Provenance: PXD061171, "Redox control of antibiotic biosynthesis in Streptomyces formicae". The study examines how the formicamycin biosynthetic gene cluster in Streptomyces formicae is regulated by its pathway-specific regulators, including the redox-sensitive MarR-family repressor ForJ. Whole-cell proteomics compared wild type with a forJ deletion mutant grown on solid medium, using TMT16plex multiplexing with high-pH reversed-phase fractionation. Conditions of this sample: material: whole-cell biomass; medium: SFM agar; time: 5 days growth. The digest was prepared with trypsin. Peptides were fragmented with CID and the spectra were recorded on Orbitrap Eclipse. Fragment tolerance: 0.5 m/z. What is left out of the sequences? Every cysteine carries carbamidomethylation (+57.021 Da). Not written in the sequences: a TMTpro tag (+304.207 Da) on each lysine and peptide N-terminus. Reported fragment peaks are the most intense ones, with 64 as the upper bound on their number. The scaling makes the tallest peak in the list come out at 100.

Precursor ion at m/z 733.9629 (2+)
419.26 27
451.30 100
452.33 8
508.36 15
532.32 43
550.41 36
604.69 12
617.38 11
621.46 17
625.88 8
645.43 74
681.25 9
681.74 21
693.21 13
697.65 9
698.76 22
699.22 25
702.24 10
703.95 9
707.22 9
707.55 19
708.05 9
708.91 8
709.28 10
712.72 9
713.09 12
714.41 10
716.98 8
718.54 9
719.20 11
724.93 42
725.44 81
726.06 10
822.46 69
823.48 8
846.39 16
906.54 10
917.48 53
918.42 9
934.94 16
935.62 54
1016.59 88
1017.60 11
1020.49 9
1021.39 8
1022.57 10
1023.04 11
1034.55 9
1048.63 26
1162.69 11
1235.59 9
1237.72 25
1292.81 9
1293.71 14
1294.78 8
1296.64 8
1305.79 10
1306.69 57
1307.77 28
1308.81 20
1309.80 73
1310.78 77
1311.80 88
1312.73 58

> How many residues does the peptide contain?
The peptide is 8 residues long.

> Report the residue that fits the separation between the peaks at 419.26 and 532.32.
That is a gap of 113.06, so it matches leucine or isoleucine (L/I) (residue mass 113.08).

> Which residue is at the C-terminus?
Lysine, written K.

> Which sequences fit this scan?
NLLSNAVK (prob. 99%)

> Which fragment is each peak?
419.26 = b1, 451.30 = y1, 452.33 = y1 iso1, 532.32 = b2, 550.41 = y2, 617.38 = a3, 621.46 = y3, 645.43 = b3, 714.41 = b4-18, 724.93 = prec-18^2, 822.46 = y5, 823.48 = y5 iso1, 846.39 = b5, 917.48 = b6, 918.42 = b6 iso1, 935.62 = y6, 1016.59 = b7, 1017.60 = b7 iso1, 1048.63 = y7

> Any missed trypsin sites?
Count: 0.

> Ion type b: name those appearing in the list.
b1, b2, b3, b5, b6 and b7.

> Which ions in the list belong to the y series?
y1, y2, y3, y5, y6 and y7.

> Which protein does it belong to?
histidine kinase (J4032_08905, A0ABY3WGE5), residues 1484 to 1491; number of other genes with the same peptide: 5.